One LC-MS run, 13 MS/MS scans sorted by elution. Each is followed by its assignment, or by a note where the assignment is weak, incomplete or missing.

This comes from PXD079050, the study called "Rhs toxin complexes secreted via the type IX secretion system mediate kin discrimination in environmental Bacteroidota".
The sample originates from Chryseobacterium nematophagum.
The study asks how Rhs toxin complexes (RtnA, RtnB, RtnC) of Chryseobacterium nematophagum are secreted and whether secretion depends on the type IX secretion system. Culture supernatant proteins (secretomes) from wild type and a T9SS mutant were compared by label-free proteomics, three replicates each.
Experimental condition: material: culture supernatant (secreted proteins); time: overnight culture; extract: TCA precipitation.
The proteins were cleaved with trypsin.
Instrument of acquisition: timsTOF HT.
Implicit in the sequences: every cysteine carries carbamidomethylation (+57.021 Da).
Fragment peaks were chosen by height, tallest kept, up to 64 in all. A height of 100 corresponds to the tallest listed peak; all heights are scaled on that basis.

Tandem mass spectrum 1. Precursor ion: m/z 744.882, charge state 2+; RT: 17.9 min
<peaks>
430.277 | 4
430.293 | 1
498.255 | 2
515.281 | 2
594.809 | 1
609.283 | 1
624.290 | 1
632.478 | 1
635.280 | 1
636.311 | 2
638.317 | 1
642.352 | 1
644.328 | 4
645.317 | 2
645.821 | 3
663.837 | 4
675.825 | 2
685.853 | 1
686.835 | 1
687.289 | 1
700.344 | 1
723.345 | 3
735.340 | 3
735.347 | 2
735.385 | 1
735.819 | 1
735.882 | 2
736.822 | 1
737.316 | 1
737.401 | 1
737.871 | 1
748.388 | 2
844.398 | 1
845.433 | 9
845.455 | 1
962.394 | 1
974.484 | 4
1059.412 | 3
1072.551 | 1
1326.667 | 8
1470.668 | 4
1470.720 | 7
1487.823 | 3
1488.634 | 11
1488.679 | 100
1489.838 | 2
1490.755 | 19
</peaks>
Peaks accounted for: 498.255: b5-NH3 | 515.281: b5 | 636.311: y11-NH3++ | 644.328: b6 | 685.853: y12-NH3++ | 735.882: precursor-H2O++ | 748.388: y6 | 845.433: y7 | 974.484: y8
Match: TVTNVQ(+0.98)PSEEQKK, probability 0.55; none of these, probability 0.45
Observed mass: 1487.749 Da

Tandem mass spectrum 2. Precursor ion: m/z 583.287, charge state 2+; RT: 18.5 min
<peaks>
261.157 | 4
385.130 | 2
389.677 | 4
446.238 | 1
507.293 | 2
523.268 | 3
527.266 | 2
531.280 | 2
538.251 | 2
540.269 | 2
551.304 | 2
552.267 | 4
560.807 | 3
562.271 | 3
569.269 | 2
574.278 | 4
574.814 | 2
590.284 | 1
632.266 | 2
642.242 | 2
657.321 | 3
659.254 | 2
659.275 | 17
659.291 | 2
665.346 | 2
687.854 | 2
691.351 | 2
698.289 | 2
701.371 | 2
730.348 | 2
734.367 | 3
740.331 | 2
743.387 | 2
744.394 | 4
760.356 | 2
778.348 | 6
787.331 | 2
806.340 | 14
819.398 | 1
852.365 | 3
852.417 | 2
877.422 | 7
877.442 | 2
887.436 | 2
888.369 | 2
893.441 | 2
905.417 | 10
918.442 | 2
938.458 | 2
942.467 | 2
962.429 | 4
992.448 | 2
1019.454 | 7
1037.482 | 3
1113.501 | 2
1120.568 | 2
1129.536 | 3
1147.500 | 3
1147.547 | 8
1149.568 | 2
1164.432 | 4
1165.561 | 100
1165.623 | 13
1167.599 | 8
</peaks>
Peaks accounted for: 261.157: y3 | 507.293: y5 | 574.278: precursor-H2O++ | 642.242: b6-NH3 | 659.275: b6 | 778.348: a7 | 806.340: b7 | 877.422: a8 | 888.369: b8-NH3 | 893.441: y8 | 905.417: b8 | 962.429: b9 | 1019.454: b10 | 1165.561: precursor
Match: ASNRN(+0.98)DFVGGK, probability 0.65; ASN(+0.98)RNDFVGGK, probability 0.25
The fragments leave the site open.
Observed mass: 1164.559 Da

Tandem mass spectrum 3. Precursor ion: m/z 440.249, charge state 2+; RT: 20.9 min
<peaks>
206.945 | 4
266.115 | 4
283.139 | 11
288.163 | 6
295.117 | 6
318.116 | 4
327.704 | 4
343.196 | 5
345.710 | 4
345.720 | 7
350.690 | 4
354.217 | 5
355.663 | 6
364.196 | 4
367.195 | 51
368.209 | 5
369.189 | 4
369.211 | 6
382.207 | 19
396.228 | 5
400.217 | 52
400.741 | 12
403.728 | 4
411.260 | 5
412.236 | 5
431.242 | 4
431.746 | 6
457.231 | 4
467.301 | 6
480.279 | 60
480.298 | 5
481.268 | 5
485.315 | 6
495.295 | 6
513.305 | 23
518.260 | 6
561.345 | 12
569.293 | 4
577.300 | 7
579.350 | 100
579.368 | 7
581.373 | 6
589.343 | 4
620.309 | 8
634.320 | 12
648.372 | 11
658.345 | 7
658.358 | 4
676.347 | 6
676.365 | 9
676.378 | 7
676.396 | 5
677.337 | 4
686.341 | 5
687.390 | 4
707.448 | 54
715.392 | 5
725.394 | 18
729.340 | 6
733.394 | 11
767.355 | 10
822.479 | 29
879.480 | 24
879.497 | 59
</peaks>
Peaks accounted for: 283.139: b3-H2O | 343.196: internal DKV | 345.710: y6-NH3++ | 367.195: y3 | 382.207: b4-H2O | 400.217: b4 | 431.242: precursor-H2O++ | 480.279: y4 | 495.295: b5-H2O | 513.305: b5 | 579.350: y5 | 648.372: a6 | 658.358: b6-H2O | 676.365: b6 | 707.448: y6 | 715.392: b7-H2O | 733.394: b7 | 822.479: y7 | 879.497: precursor
Match: GDKVLYGK, probability 0.99
Observed mass: 878.483 Da

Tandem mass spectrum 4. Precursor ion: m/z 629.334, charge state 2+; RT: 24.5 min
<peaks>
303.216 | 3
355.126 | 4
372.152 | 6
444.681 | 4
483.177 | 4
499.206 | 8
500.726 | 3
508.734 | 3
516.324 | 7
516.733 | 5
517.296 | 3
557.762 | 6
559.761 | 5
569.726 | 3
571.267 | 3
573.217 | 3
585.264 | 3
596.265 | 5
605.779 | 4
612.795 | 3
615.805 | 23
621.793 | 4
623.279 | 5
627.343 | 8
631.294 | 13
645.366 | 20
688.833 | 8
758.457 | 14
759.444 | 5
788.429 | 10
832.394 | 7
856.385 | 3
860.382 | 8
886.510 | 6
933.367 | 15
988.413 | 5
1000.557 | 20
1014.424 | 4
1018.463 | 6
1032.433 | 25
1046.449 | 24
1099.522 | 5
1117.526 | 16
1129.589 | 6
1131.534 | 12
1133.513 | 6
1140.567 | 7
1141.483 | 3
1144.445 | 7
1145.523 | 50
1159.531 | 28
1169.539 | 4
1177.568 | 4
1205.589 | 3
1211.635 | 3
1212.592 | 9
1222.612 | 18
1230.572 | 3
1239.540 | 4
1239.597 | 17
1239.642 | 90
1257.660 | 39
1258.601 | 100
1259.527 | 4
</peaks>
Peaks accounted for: 303.216: y2 | 355.126: b3-NH3 | 372.152: b3 | 483.177: b4-NH3 | 516.324: y4 | 596.265: b5-NH3 | 645.366: y5 | 758.457: y6 | 856.385: b7 | 886.510: y7 | 1000.557: y8 | 1129.589: y9 | 1257.660: precursor
Match: QENQLENVKR, probability 0.90
Observed mass: 1256.653 Da

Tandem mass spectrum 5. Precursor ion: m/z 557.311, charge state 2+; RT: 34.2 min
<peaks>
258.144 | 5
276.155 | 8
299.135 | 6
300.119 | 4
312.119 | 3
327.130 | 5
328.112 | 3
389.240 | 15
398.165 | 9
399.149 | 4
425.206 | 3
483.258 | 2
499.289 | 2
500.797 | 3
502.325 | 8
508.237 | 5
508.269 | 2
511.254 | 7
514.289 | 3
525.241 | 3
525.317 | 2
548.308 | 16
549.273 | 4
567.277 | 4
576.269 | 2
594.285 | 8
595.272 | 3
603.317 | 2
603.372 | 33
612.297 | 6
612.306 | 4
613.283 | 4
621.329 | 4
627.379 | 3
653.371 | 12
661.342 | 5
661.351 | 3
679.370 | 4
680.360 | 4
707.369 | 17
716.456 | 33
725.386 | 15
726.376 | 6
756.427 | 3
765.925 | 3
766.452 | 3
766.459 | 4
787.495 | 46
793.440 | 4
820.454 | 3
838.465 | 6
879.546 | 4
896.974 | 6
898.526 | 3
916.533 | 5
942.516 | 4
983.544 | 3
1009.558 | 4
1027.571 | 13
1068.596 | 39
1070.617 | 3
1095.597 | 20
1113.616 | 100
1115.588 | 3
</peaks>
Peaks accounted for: 258.144: y2-H2O | 276.155: y2 | 299.135: a3 | 327.130: b3 | 389.240: y3 | 398.165: b4 | 483.258: a5 | 502.325: y4 | 511.254: b5 | 548.308: precursor-H2O++ | 594.285: b6-H2O | 595.272: b6-NH3 | 603.372: y5 | 612.297: b6 | 707.369: b7-H2O | 716.456: y6 | 725.386: b7 | 787.495: y7 | 820.454: b8-H2O | 838.465: b8 | 898.526: y8-H2O | 916.533: y8 | 1113.616: precursor
Match: NT(-18.01)EALTIIEK, probability 0.85; none of these, probability 0.15
Observed mass: 1112.607 Da

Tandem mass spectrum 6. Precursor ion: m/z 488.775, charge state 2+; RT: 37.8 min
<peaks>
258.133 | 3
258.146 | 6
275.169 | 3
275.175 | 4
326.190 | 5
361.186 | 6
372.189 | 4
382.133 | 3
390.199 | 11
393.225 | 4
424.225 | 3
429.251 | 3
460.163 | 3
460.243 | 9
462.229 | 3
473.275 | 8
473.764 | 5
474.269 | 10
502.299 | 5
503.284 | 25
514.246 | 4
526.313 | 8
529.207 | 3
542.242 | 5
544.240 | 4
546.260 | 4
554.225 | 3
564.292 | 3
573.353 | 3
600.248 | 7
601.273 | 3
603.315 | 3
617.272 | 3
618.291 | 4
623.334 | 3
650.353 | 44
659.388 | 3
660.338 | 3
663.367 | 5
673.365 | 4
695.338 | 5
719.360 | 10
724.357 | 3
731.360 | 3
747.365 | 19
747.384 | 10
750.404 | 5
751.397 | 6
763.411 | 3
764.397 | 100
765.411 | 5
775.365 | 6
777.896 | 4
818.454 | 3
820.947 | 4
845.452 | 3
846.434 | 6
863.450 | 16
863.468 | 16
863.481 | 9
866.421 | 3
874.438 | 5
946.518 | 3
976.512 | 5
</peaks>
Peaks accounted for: 258.146: y2-NH3 | 275.169: y2 | 361.186: internal VNF | 372.189: y3-H2O | 390.199: y3 | 474.269: b4 | 503.284: y4 | 650.353: y5 | 747.365: y6-NH3 | 764.397: y6 | 846.434: y7-NH3 | 863.468: y7
Match: LVNFLN(+0.98)QK, probability 0.85; LVNFLNQ(+0.98)K, probability 0.10
The fragments leave the site open.
Observed mass: 975.535 Da

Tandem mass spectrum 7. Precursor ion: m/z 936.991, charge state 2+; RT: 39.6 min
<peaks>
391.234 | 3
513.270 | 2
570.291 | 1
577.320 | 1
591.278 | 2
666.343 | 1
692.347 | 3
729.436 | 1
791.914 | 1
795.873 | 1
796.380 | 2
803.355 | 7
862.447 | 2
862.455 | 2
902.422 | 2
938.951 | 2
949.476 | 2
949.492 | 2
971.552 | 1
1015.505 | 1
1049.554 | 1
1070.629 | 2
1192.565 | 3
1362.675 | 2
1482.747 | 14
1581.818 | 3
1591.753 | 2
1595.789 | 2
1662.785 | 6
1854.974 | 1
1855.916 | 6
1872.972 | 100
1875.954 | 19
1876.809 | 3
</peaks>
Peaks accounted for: 391.234: b3 | 591.278: y5 | 729.436: b6 | 803.355: y7 | 902.422: y8 | 971.552: b8 | 1015.505: y9 | 1070.629: b9 | 1482.747: y13 | 1581.818: y14 | 1872.972: precursor
Match: YKVPQLEIVPN(+0.98)SAEER, probability 0.90
Observed mass: 1871.967 Da

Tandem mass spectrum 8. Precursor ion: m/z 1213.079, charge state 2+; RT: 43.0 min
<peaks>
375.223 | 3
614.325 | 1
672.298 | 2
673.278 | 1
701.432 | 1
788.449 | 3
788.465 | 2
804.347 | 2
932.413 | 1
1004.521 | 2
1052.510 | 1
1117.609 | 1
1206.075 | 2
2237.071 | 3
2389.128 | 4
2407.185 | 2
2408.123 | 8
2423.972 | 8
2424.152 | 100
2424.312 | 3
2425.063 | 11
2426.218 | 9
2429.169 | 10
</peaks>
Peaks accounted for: 375.223: y3 | 672.298: b7-H2O | 673.278: b7-NH3 | 788.449: y8 | 804.347: b8 | 932.413: b9 | 1004.521: y10 | 1117.609: y11 | 2237.071: y21
Match: TSNQSTANQFNDLSQ(+0.98)SGGVIDLK, probability 0.85; none of these, probability 0.15
Observed mass: 2424.143 Da

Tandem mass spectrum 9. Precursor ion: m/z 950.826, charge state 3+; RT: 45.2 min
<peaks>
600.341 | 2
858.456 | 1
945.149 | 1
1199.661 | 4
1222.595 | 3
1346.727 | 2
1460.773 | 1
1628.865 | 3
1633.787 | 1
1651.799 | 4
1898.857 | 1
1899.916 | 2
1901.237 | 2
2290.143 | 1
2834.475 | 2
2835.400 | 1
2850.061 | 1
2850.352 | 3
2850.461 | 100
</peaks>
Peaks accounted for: 600.341: y11++ | 858.456: b8 | 945.149: precursor-NH3+++ | 1199.661: y11 | 1222.595: b11 | 1346.727: y12 | 1460.773: y13 | 1628.865: y15 | 1633.787: b15-H2O | 1651.799: b15 | 2850.461: precursor
Match: KSQ(+0.98)TIDALSYNPANFPTVNVEKIDGK, probability 0.50; none of these, probability 0.50
Observed mass: 2849.456 Da

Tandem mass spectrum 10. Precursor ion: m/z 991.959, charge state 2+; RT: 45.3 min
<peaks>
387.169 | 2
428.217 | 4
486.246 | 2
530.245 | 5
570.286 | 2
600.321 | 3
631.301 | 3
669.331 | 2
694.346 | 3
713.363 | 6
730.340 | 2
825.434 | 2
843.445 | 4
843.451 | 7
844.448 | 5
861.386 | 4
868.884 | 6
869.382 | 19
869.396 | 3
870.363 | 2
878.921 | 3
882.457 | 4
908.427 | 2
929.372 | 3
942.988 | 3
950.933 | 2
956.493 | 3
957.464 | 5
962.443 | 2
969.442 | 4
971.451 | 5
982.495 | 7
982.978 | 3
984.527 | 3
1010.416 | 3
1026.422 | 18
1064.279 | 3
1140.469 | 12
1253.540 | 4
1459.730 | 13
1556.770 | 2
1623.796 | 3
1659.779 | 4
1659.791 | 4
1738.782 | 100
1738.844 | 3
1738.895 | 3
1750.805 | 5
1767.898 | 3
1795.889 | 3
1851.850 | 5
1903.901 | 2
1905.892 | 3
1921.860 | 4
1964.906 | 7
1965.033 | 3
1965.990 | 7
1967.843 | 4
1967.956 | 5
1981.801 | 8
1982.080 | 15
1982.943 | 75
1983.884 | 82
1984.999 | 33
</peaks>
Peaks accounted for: 387.169: internal PGMT | 530.245: b5 | 631.301: b6 | 825.434: b8-H2O | 843.445: b8 | 861.386: y15-NH3++ | 929.372: y7 | 1026.422: y8 | 1140.469: y9 | 1253.540: y10 | 1738.782: y15 | 1851.850: y16
Match: MLPGMTVINPCDYNQ(+0.98)TK, probability 0.15; MLPGMTVINPCDYN(+0.98)QTK, probability 0.10; none of these, probability 0.75
The fragments leave the site open.
Observed mass: 1981.903 Da

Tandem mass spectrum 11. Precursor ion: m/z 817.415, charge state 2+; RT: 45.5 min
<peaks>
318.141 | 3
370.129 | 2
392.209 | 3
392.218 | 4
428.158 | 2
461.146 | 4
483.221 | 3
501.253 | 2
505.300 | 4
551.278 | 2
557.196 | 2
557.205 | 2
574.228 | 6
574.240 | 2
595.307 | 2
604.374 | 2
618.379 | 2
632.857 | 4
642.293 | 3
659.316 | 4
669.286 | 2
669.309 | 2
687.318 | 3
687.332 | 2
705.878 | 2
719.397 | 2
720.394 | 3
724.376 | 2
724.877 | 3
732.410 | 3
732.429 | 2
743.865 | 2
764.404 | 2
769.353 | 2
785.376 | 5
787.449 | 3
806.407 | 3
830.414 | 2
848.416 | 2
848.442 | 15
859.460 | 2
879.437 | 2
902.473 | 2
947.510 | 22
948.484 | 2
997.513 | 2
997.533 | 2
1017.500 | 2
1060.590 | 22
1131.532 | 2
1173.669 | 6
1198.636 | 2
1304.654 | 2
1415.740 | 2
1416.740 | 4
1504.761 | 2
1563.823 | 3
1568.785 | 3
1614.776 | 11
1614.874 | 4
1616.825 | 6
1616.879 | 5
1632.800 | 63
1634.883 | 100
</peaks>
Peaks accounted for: 392.218: y4 | 461.146: b4 | 501.253: internal NCLL | 505.300: y5 | 557.205: b5-NH3 | 574.228: b5 | 604.374: y6 | 659.316: a6 | 669.309: b6-H2O | 687.318: b6 | 719.397: y7 | 724.376: y13++ | 724.877: y13++ iso1 | 769.353: b7-NH3 | 830.414: y8-H2O | 848.442: y8 | 947.510: y9 | 1060.590: y10 | 1173.669: y11
Match: GQ(+0.98)NCLLVEDVITSGK, probability 0.70; GQN(+0.98)CLLVEDVITSGK, probability 0.25
The fragments leave the site open.
Observed mass: 1632.815 Da

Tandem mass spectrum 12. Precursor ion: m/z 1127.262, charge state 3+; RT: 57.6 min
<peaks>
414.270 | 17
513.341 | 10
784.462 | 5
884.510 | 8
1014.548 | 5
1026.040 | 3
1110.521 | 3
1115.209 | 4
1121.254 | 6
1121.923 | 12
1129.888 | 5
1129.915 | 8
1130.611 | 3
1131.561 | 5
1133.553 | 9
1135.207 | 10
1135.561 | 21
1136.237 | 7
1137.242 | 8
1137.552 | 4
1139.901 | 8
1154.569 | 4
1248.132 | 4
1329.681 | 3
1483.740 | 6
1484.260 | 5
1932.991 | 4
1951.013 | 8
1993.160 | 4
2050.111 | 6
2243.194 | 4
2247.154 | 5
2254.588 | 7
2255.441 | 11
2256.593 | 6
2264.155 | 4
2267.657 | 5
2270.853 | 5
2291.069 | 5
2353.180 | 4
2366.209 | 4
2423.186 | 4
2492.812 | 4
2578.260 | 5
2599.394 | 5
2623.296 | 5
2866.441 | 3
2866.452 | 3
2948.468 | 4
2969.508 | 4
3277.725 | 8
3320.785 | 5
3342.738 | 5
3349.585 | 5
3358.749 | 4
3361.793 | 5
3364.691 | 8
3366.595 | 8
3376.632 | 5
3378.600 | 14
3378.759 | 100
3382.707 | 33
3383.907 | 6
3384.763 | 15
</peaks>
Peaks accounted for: 414.270: y4 | 513.341: y5 | 784.462: y8 | 1014.548: y10 | 1121.254: precursor-H2O+++ | 1248.132: b22++ | 1483.740: b27++ | 1932.991: b17-H2O | 1951.013: b17 | 2050.111: b18 | 2247.154: b20-H2O | 2366.209: b21 | 2578.260: b23-H2O | 2599.394: y24 | 2948.468: b27-H2O
Match: TSYNESVTDEFIKPIILVNTTETGN(+0.98)VVPVAK, probability 0.50; TSYNESVTDEFIKPIILVNTTETGNVVPVAK as its M+1 isotope, probability 0.35; none of these, probability 0.15
The extra dalton could be deamidation or an isotope peak.
Observed mass: 3378.764 Da

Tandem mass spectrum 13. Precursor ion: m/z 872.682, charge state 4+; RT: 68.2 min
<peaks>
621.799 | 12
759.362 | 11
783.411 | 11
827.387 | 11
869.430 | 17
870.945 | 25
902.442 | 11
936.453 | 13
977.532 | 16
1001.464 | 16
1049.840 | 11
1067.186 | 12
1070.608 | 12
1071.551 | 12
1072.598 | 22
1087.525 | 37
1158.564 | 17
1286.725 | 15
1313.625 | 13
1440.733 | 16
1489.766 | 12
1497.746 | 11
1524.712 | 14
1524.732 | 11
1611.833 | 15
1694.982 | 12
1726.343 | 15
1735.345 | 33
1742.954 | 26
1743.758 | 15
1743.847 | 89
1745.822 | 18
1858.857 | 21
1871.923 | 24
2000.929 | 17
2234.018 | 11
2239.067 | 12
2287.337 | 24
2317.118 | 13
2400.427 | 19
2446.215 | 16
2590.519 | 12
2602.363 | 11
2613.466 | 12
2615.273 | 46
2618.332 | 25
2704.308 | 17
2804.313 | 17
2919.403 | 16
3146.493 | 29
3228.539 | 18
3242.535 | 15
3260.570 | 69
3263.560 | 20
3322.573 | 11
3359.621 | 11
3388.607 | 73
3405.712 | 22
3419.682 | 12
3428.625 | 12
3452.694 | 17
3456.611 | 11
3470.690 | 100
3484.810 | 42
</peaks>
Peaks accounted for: 621.799: b11-NH3++ | 870.945: y14++ | 936.453: y15++ | 977.532: y8 | 1049.840: y26+++ | 1087.525: y27+++ | 1158.564: y19++ | 1611.833: y13 | 1858.857: b16-H2O | 1871.923: y15 | 2000.929: y16 | 2704.308: y22 | 3242.535: y27-H2O | 3260.570: y27 | 3359.621: y28
Match: QVLDNLTMEKSDLEMQ(+0.98)YETLQEELM(+15.99)ALKK, probability 0.75; none of these, probability 0.25
Observed mass: 3486.699 Da